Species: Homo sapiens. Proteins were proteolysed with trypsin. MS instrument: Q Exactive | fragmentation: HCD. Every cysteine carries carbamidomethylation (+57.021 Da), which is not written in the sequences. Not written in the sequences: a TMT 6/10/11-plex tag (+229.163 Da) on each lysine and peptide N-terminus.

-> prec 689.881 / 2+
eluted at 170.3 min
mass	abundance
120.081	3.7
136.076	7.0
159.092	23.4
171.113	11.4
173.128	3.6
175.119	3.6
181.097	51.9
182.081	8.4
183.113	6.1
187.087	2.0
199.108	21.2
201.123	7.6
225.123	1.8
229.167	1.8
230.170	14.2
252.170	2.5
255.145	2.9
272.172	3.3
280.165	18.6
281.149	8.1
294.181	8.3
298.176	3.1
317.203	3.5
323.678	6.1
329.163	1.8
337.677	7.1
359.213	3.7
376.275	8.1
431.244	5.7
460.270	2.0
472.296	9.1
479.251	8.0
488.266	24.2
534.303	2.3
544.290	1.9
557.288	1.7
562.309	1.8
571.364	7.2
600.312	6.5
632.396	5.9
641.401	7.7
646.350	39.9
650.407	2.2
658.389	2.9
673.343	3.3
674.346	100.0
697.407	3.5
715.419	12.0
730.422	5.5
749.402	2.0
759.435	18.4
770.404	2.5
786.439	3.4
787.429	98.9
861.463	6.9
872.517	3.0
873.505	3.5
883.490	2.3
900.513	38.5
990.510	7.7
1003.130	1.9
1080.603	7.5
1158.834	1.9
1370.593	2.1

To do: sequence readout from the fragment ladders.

The precursor at m/z 689.881 with charge 2+ has a neutral mass of 1377.747 Da.

y ions, from the C-terminus, starting at water plus a proton (19.018):
y1 182.081: +163.063 = Y
y2 281.149: +99.068 = V
y4 479.251: +198.102 = a gap consistent with P + T
The gap from the last y ion to the whole peptide (MH+) is 899.50, which corresponds to unidentified residues

Reading the b ions from the N-terminus, with a proton (1.007) as the start:
b1 317.203: +316.196 = S with the terminal +229.16
b2 431.244: +114.041 = N
b3 488.266: +57.022 = G
b4 674.346: +186.080 = W
b5 787.429: +113.083 = L/I
b6 900.513: +113.084 = L/I

These singly charged ions give only part of the sequence: SNGWLL[198.102]VY. L = Leu or Ile.

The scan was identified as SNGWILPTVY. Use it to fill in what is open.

The gap of 198.102 is PT, calculated 198.100.
The whole peptide comes to 1377.750 Da, against 1377.747 measured.

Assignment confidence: 0.99
Fragment matches:
* 136.076 = immonium Y
* 159.092 = immonium W
* 171.113 = PT-CO internal
* 173.128 = TV-CO internal
* 181.097 = PT-H2O internal
* 182.081 = y1
* 183.113 = TV-H2O internal
* 199.108 = PT internal
* 201.123 = TV internal
* 230.170 = cleaved tag
* 280.165 = PTV-H2O internal
* 281.149 = y2
* 298.176 = PTV internal
* 317.203 = b1
* 431.244 = b2
* 460.270 = a3
* 479.251 = y4
* 488.266 = b3
* 646.350 = a4
* 674.346 = b4
* 759.435 = a5
* 770.404 = b5-NH3
* 787.429 = b5
* 872.517 = a6
* 883.490 = b6-NH3
* 900.513 = b6
* 1080.603 = b8-H2O